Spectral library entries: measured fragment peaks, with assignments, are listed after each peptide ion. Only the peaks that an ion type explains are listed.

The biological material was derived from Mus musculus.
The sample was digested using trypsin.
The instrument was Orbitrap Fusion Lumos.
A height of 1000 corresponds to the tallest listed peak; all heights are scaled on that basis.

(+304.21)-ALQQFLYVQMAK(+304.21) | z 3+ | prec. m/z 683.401
101.071|309 (imm. Q)
120.081|1000 (imm. F)
136.076|786 (imm. Y)
305.216|174 (cleaved tag)
376.253|314 (b1)
451.322|601 (y1)
489.337|459 (b2)
522.360|299 (y2)
617.398|350 (b3)
653.399|197 (y3)
745.456|615 (b4)
892.523|316 (b5)
Certainty: very strong, 99%

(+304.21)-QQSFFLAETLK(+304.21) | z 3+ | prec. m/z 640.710
120.081|1000 (imm. F)
305.216|99 (cleaved tag)
433.275|199 (b1)
451.323|667 (y1)
561.332|119 (b2)
564.407|215 (y2)
630.360|243 (b3-H2O)
648.370|340 (b3)
665.460|193 (y3)
767.445|135 (a4)
777.434|101 (b4-H2O)
795.430|511 (b4)
942.493|451 (b5)
Certainty: very strong, 99%

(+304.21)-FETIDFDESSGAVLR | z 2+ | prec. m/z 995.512
120.081|210 (imm. F)
158.093|101 (y1-NH3)
175.120|731 (y1)
263.104|83 (int DF)
271.177|145 (y2-NH3)
288.204|82 (y2)
305.215|225 (cleaved tag)
378.131|71 (int DFD)
387.275|68 (y3)
424.291|224 (a1)
452.284|313 (b1)
515.329|152 (y5)
553.330|109 (a2)
581.326|254 (b2)
602.360|139 (y6)
682.376|273 (b3)
689.395|386 (y7)
795.464|196 (b4)
800.434|98 (y8-H2O)
818.439|1000 (y8)
910.490|315 (b5)
933.470|92 (y9)
1057.569|69 (b6)
1080.536|724 (y10)
1081.538|862 (y10 iso1)
1172.597|89 (b7)
1173.593|101 (b7 iso1)
1195.567|122 (y11)
1196.562|174 (y11 iso1)
1409.688|119 (y13)
Certainty: very strong, 99%

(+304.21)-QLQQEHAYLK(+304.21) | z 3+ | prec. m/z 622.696
101.071|136 (imm. Q)
102.055|43 (imm. E)
110.072|1000 (imm. H)
136.077|42 (imm. Y)
181.109|48 (int HA-CO)
209.104|80 (int HA)
267.111|51 (int EH)
305.216|131 (cleaved tag)
433.275|435 (b1)
451.321|387 (y1)
518.366|49 (a2)
526.280|47 (b6-NH3(2+))
534.793|280 (b6(2+))
546.359|292 (b2)
564.406|242 (y2)
570.312|143 (b7(2+))
646.427|51 (a3)
651.845|44 (b8(2+))
674.419|394 (b3)
727.470|317 (y3)
774.479|41 (a4)
798.507|239 (y4)
802.477|230 (b4)
903.525|86 (a5)
931.520|488 (b5)
935.563|60 (y5)
Certainty: very strong, 99%

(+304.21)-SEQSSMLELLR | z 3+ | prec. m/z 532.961
102.056|187 (imm. E)
104.053|248 (imm. M)
158.093|279 (y1-NH3)
175.120|1000 (y1)
271.178|178 (y2-NH3)
305.216|245 (cleaved tag)
392.249|308 (b1)
401.291|194 (y3)
493.301|211 (a2)
521.289|866 (b2)
530.333|411 (y4)
643.414|841 (y5)
649.352|268 (b3)
718.370|193 (b4-H2O)
774.456|521 (y6)
805.401|199 (b5-H2O)
861.491|239 (y7)
948.518|221 (y8)
Certainty: very strong, 99%

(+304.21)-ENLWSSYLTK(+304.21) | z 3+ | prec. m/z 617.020
136.076|683 (imm. Y)
159.092|768 (imm. W)
215.140|24 (int LT)
223.109|82 (int SY-CO)
251.103|24 (int SY)
305.217|56 (cleaved tag)
434.258|89 (b1)
451.323|263 (y1)
520.309|27 (a2)
534.358|23 (y2-H2O)
548.303|549 (b2)
552.370|611 (y2)
633.392|239 (a3)
647.448|37 (y3-H2O)
661.387|1000 (b3)
665.454|241 (y3)
819.475|51 (a4)
828.519|25 (y4)
847.465|109 (b4)
916.497|75 (b5-H2O)
934.502|79 (b5)
993.535|23 (a6)
1002.571|22 (y6)
1003.524|204 (b6-H2O)
1021.538|71 (b6)
Certainty: very strong, 99%